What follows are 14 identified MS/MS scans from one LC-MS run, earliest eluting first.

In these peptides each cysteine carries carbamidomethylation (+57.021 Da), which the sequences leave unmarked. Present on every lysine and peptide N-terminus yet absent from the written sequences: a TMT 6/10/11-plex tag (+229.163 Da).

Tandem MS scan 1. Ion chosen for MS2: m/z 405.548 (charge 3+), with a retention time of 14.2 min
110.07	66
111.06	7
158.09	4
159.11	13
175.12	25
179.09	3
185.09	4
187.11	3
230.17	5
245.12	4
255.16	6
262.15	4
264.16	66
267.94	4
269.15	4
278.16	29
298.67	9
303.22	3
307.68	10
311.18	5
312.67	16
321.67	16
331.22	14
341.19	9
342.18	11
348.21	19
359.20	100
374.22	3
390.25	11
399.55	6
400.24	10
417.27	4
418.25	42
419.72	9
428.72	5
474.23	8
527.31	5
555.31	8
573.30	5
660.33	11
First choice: TSHSVDPSR
Estimated confidence: 0.99
Formula: C47[13C]4H84N15[15N]O18; Calculated monoisotopic mass: 1213.6254 Da; Share of listed intensity explained: 77%; Precursor neutral mass: 1213.622 Da
Peaks accounted for: [(359.20, "y3"), (110.07, "imm. H"), (418.25, "b2"), (278.16, "b3++"), (175.12, "y1"), (321.67, "b4++"), (312.67, "b4-H2O++"), (331.22, "b1"), (159.11, "int(SV-CO)"), (660.33, "y6"), (342.18, "y3-NH3"), (390.25, "a2"), (400.24, "b2-H2O"), (419.72, "b6-H2O++"), (341.19, "y3-H2O"), (474.23, "y4"), (555.31, "b3"), (399.55, "p-H2O+++"), (527.31, "a3"), (428.72, "b6++"), (573.30, "y5"), (230.17, "cleaved tag"), (158.09, "y1-NH3"), (185.09, "int(PS)"), (269.15, "b3-H2O++"), (245.12, "y2-NH3"), (262.15, "y2"), (187.11, "int(SV)"), (303.22, "a1")]

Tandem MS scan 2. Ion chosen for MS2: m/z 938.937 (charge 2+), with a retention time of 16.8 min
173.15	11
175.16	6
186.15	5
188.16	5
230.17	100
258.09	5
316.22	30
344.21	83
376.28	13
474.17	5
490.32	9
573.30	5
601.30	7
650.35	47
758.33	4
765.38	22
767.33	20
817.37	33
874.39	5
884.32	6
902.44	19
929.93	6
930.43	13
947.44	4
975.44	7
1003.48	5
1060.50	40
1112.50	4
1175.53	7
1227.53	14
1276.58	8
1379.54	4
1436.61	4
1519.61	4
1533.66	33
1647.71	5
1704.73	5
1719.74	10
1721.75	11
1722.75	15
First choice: NPCTDGTHDCNK
Estimated confidence: 0.99
Formula: C69[13C]8H123N21[15N]2O27S2; Calculated monoisotopic mass: 1875.8609 Da; Share of listed intensity explained: 87%; Precursor neutral mass: 1875.859 Da
Peaks accounted for: [(230.17, "cleaved tag"), (344.21, "b1"), (650.35, "y3"), (1060.50, "y7"), (817.37, "b5"), (1533.66, "y11"), (316.22, "a1"), (765.38, "y4"), (767.33, "y11++"), (902.44, "y5"), (1227.53, "b9"), (376.28, "y1"), (930.43, "p-NH3++"), (490.32, "y2"), (1276.58, "y9"), (601.30, "b3"), (1175.53, "y8"), (975.44, "b7"), (929.93, "p-H2O++"), (258.09, "int(PC)"), (474.17, "int(PCTD)"), (573.30, "a3"), (1003.48, "y6"), (874.39, "b6"), (1436.61, "y10"), (947.44, "a7"), (1112.50, "b8"), (758.33, "y11-H2O++")]

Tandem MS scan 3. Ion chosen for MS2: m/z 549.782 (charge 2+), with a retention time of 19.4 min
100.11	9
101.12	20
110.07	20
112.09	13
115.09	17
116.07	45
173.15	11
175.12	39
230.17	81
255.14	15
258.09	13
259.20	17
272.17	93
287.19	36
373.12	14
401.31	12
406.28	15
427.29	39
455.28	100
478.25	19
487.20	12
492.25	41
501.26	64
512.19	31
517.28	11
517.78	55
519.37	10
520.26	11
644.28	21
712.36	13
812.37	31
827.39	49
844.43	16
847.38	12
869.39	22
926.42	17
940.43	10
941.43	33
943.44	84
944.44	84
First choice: GPAPCDRP
Estimated confidence: 0.99
Formula: C43[13C]4H76N13[15N]O14S; Calculated monoisotopic mass: 1097.5491 Da; Share of listed intensity explained: 48%; Precursor neutral mass: 1097.549 Da
Peaks accounted for: [(455.28, "b3"), (272.17, "y2"), (230.17, "cleaved tag"), (827.39, "b6"), (116.07, "y1"), (492.25, "b7++"), (427.29, "a3"), (287.19, "b1"), (812.37, "y7"), (644.28, "y5"), (259.20, "a1"), (255.14, "y2-NH3"), (373.12, "int(PCD)"), (712.36, "b5"), (112.09, "imm. R-NH3")]

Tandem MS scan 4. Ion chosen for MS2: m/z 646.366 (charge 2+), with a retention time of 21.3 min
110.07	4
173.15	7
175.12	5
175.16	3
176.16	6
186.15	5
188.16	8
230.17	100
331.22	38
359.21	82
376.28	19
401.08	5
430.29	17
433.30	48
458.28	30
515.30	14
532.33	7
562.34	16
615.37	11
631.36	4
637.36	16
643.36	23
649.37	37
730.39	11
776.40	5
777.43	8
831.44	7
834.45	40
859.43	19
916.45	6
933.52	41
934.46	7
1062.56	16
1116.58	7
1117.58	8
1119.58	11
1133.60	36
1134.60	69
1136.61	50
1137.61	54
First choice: EVGQSEGK
Estimated confidence: 0.99
Formula: C49[13C]8H96N12[15N]2O19; Calculated monoisotopic mass: 1290.7185 Da; Share of listed intensity explained: 65%; Precursor neutral mass: 1290.717 Da
Peaks accounted for: [(230.17, "cleaved tag"), (359.21, "b1"), (433.30, "y2"), (933.52, "y7"), (834.45, "y6"), (331.22, "a1"), (649.37, "y4"), (458.28, "b2"), (643.36, "b4"), (376.28, "y1"), (859.43, "b6"), (430.29, "a2"), (637.36, "p-H2O++"), (562.34, "y3"), (515.30, "b3"), (730.39, "b5"), (615.37, "a4"), (777.43, "y5"), (831.44, "a6"), (916.45, "b7"), (631.36, "y4-H2O")]

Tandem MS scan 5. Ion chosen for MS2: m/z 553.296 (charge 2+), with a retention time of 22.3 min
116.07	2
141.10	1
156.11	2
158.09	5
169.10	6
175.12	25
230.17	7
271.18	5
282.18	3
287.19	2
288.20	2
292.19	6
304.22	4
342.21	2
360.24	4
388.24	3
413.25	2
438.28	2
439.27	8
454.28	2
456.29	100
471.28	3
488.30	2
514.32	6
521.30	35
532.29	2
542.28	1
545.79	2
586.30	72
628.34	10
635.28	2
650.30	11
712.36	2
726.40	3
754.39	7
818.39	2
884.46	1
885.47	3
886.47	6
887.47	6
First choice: GTM[+15.9949]DPALR
Estimated confidence: 0.99
Formula: C43[13C]4H81N12[15N]O15S; Calculated monoisotopic mass: 1104.5800 Da; Share of listed intensity explained: 83%; Precursor neutral mass: 1104.577 Da
Peaks accounted for: [(456.29, "y4"), (586.30, "b4-CH4SO"), (521.30, "p-CH4SO++"), (175.12, "y1"), (650.30, "b4"), (439.27, "y4-NH3"), (754.39, "b6-CH4SO"), (230.17, "cleaved tag"), (169.10, "int(PA)"), (271.18, "y2-NH3"), (158.09, "y1-NH3"), (360.24, "a2"), (471.28, "b3-CH4SO"), (388.24, "b2"), (282.18, "int(PAL)"), (287.19, "b1"), (288.20, "y2"), (818.39, "b6"), (438.28, "y4-H2O"), (342.21, "y3-NH3"), (141.10, "int(PA-CO)")]

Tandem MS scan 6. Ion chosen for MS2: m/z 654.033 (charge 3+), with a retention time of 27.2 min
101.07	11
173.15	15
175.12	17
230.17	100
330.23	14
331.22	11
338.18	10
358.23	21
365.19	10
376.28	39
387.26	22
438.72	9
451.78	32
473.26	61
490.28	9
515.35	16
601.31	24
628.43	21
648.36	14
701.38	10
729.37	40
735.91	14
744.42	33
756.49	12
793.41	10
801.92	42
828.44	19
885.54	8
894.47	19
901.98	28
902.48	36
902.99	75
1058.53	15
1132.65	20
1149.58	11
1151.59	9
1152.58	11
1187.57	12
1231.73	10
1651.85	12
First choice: QDQQVTEEQLRK
Estimated confidence: 0.99
Formula: C77[13C]8H144N22[15N]2O28; Calculated monoisotopic mass: 1959.0791 Da; Share of listed intensity explained: 63%; Precursor neutral mass: 1959.077 Da
Peaks accounted for: [(230.17, "cleaved tag"), (473.26, "b2"), (729.37, "b4"), (376.28, "y1"), (744.42, "y10++"), (451.78, "y5++"), (601.31, "b3"), (387.26, "y4++"), (358.23, "b1"), (628.43, "y3-NH3"), (1132.65, "y7"), (828.44, "b5"), (515.35, "y2-NH3"), (1058.53, "b7"), (330.23, "a1"), (735.91, "y10-NH3++"), (648.36, "p-NH3+++"), (756.49, "y4-NH3"), (1187.57, "b8"), (101.07, "imm. Q"), (701.38, "a4"), (1231.73, "y8"), (885.54, "y5-NH3")]

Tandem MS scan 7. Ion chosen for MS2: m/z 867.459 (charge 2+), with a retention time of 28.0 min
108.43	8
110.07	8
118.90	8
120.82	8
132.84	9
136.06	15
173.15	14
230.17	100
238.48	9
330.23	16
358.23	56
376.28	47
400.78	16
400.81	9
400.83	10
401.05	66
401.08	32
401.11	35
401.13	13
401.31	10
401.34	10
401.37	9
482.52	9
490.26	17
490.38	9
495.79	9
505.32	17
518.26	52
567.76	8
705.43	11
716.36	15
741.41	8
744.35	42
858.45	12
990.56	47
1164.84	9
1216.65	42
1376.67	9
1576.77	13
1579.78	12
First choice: QCPEPTSTVEK
Estimated confidence: 0.99
Formula: C68[13C]8H126N16[15N]2O25S; Calculated monoisotopic mass: 1732.9071 Da; Share of listed intensity explained: 58%; Precursor neutral mass: 1732.903 Da
Peaks accounted for: [(230.17, "cleaved tag"), (358.23, "b1"), (518.26, "b2"), (376.28, "y1"), (990.56, "y7"), (1216.65, "y9"), (744.35, "b4"), (490.26, "a2"), (505.32, "y2"), (330.23, "a1"), (716.36, "a4"), (858.45, "p-H2O++"), (705.43, "y4"), (1376.67, "y10"), (495.79, "y7++")]

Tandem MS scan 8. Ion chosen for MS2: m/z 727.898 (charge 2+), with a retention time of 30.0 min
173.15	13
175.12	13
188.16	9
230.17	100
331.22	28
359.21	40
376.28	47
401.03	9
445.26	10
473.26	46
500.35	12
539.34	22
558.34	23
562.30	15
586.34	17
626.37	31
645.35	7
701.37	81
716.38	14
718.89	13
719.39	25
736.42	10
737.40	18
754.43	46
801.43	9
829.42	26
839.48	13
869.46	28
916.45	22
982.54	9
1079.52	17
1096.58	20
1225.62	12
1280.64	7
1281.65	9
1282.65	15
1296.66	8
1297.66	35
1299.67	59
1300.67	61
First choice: ENIDQSYK
Estimated confidence: 0.99
Formula: C58[13C]8H105N13[15N]2O21; Calculated monoisotopic mass: 1453.7819 Da; Share of listed intensity explained: 69%; Precursor neutral mass: 1453.781 Da
Peaks accounted for: [(230.17, "cleaved tag"), (701.37, "b4"), (376.28, "y1"), (473.26, "b2"), (754.43, "y4"), (359.21, "b1"), (626.37, "y3"), (869.46, "y5"), (331.22, "a1"), (829.42, "b5"), (719.39, "p-NH3++"), (558.34, "a3"), (539.34, "y2"), (916.45, "b6"), (1096.58, "y7"), (737.40, "y4-NH3"), (586.34, "b3"), (1079.52, "b7"), (718.89, "p-H2O++"), (445.26, "a2"), (736.42, "y4-H2O"), (982.54, "y6"), (801.43, "a5")]

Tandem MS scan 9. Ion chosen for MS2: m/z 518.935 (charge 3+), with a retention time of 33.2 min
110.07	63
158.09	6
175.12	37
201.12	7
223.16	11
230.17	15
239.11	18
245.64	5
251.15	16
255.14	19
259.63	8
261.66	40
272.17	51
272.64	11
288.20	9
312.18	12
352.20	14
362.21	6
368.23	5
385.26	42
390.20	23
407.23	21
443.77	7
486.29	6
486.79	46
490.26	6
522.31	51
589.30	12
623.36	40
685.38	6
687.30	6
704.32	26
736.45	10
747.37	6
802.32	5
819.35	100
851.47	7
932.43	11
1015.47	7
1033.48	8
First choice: CQADDLTHLPR
Estimated confidence: 0.99
Formula: C62[13C]4H108N19[15N]O21S; Calculated monoisotopic mass: 1553.7823 Da; Share of listed intensity explained: 84%; Precursor neutral mass: 1553.783 Da
Peaks accounted for: [(819.35, "b5"), (110.07, "imm. H"), (522.31, "y4"), (272.17, "y2"), (385.26, "y3"), (623.36, "y5"), (261.66, "y4++"), (175.12, "y1"), (704.32, "b4"), (390.20, "b1"), (255.14, "y2-NH3"), (239.11, "int(TH)"), (251.15, "int(HL)"), (230.17, "cleaved tag"), (352.20, "int(LTH)"), (589.30, "b3"), (312.18, "y5++"), (223.16, "int(HL-CO)"), (932.43, "b6"), (736.45, "y6"), (1033.48, "b7"), (1015.47, "b7-H2O"), (851.47, "y7"), (158.09, "y1-NH3"), (362.21, "a1"), (490.26, "a2"), (687.30, "b4-NH3"), (368.23, "y3-NH3"), (802.32, "b5-NH3")]

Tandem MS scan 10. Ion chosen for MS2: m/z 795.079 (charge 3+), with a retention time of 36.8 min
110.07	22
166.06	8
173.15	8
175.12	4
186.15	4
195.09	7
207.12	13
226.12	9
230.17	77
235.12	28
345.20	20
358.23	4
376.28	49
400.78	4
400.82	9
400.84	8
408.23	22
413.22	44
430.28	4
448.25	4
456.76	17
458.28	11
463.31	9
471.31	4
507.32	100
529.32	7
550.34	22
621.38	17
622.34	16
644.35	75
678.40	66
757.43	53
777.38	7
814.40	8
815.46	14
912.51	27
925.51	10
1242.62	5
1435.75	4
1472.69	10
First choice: DLADLPAGGSDTEPHGASSK
Estimated confidence: 0.99
Formula: C95[13C]8H165N25[15N]2O37; Calculated monoisotopic mass: 2382.2069 Da; Share of listed intensity explained: 70%; Precursor neutral mass: 2382.215 Da
Peaks accounted for: [(230.17, "cleaved tag"), (644.35, "b4"), (678.40, "y5"), (757.43, "b5"), (376.28, "y1"), (235.12, "int(PH)"), (912.51, "y7"), (550.34, "y3"), (110.07, "imm. H"), (408.23, "y6++"), (345.20, "b1"), (621.38, "y4"), (456.76, "y7++"), (815.46, "y6"), (207.12, "int(PH-CO)"), (458.28, "b2"), (925.51, "b7"), (463.31, "y2"), (226.12, "int(PAG)"), (529.32, "b3"), (195.09, "int(HG)"), (430.28, "a2")]

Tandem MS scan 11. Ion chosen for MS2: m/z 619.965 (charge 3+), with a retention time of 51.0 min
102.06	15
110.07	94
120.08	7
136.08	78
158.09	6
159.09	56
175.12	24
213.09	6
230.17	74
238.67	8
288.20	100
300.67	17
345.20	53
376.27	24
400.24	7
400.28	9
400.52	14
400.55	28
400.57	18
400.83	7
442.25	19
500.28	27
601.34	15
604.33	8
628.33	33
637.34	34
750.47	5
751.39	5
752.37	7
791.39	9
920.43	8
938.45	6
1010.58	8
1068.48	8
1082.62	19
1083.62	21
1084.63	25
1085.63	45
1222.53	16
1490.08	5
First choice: DPWYEWDHPDLR
Estimated confidence: 0.99
Formula: C84[13C]4H117N20[15N]O24; Calculated monoisotopic mass: 1856.8685 Da; Share of listed intensity explained: 67%; Precursor neutral mass: 1856.873 Da
Peaks accounted for: [(288.20, "y2"), (110.07, "imm. H"), (136.08, "imm. Y"), (230.17, "cleaved tag"), (159.09, "imm. W"), (345.20, "b1"), (637.34, "y5"), (628.33, "b3"), (500.28, "y4"), (175.12, "y1"), (442.25, "b2"), (102.06, "imm. E"), (791.39, "b4"), (920.43, "b5"), (752.37, "y6"), (938.45, "y7"), (213.09, "int(PD)"), (158.09, "y1-NH3")]

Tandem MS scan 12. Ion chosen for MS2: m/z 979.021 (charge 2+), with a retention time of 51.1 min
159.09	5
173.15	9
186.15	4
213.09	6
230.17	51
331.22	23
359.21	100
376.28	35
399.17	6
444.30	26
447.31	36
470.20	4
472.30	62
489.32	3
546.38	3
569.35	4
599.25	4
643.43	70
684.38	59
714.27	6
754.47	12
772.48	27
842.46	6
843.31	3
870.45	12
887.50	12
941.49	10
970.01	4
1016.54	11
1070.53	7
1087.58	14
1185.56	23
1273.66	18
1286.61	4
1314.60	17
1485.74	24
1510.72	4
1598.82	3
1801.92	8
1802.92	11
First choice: ELPDWAEDEPVAK
Estimated confidence: 0.99
Formula: C83[13C]8H139N17[15N]2O28; Calculated monoisotopic mass: 1956.0246 Da; Share of listed intensity explained: 95%; Precursor neutral mass: 1956.027 Da
Peaks accounted for: [(359.21, "b1"), (643.43, "y4"), (472.30, "b2"), (684.38, "b4"), (230.17, "cleaved tag"), (447.31, "y2"), (376.28, "y1"), (772.48, "y5"), (444.30, "a2"), (1485.74, "y11"), (1185.56, "b8"), (331.22, "a1"), (1273.66, "y9"), (1314.60, "b9"), (1087.58, "y8"), (870.45, "b5"), (754.47, "y5-H2O"), (887.50, "y6"), (1016.54, "y7"), (941.49, "b6"), (1070.53, "b7"), (213.09, "int(PD)"), (399.17, "int(PDW)"), (842.46, "a5"), (714.27, "int(PDWAED)"), (159.09, "imm. W"), (1510.72, "b11"), (599.25, "int(PDWAE)"), (970.01, "p-H2O++"), (470.20, "int(PDWA)"), (569.35, "b3"), (1286.61, "a9"), (1598.82, "y12"), (546.38, "y3")]

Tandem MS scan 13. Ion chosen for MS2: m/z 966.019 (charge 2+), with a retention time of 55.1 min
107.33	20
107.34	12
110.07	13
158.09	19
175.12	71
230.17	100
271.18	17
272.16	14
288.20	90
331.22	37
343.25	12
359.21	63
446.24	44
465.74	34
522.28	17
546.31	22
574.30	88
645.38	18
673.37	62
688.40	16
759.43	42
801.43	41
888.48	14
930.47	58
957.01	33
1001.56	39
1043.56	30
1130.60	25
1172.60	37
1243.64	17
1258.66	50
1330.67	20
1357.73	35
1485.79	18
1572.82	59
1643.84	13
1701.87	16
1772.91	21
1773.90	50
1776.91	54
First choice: ESQVQELEASLAELR
Estimated confidence: 0.99
Formula: C79[13C]4H140N21[15N]O30; Calculated monoisotopic mass: 1930.0210 Da; Share of listed intensity explained: 83%; Precursor neutral mass: 1930.023 Da
Peaks accounted for: [(230.17, "cleaved tag"), (288.20, "y2"), (574.30, "b3"), (175.12, "y1"), (359.21, "b1"), (673.37, "b4"), (1572.82, "y14"), (930.47, "b6"), (1258.66, "y11"), (446.24, "b2"), (759.43, "y7"), (801.43, "b5"), (1001.56, "y9"), (331.22, "a1"), (1172.60, "b8"), (1357.73, "y12"), (957.01, "p-H2O++"), (1043.56, "b7"), (1130.60, "y10"), (546.31, "a3"), (1330.67, "b10"), (158.09, "y1-NH3"), (1485.79, "y13"), (645.38, "a4"), (271.18, "y2-NH3"), (1243.64, "b9"), (688.40, "y6"), (272.16, "int(ASL)"), (888.48, "y8"), (1643.84, "b13")]

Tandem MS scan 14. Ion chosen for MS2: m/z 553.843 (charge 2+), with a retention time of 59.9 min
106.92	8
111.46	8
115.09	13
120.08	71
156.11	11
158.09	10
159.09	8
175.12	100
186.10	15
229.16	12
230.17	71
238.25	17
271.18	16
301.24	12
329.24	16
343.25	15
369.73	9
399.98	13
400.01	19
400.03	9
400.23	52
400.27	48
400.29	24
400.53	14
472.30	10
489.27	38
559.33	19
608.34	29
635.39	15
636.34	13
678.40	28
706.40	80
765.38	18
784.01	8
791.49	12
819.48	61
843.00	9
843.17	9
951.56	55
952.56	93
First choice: LESFLLR
Estimated confidence: 0.95
Formula: C49[13C]4H88N11[15N]O13; Calculated monoisotopic mass: 1105.6698 Da; Share of listed intensity explained: 47%; Precursor neutral mass: 1105.671 Da
Peaks accounted for: [(175.12, "y1"), (706.40, "b4"), (230.17, "cleaved tag"), (120.08, "imm. F"), (819.48, "b5"), (678.40, "a4"), (559.33, "b3"), (271.18, "y2-NH3"), (635.39, "y5"), (343.25, "b1"), (791.49, "a5"), (158.09, "y1-NH3"), (472.30, "b2")]

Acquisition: organism=Rattus norvegicus. Thermal proteome profiling is applied to tissues from animals dosed with the histone deacetylase inhibitor panobinostat, and to whole blood, to map proteome-wide thermal stability and organ-specific target and off-target engagement. Samples heated across a temperature range are multiplexed with TMT10 labels, so each run holds several temperature points. Proteolytic enzyme: trypsin. The fragmentation method was HCD, and the measurements were made on Q Exactive.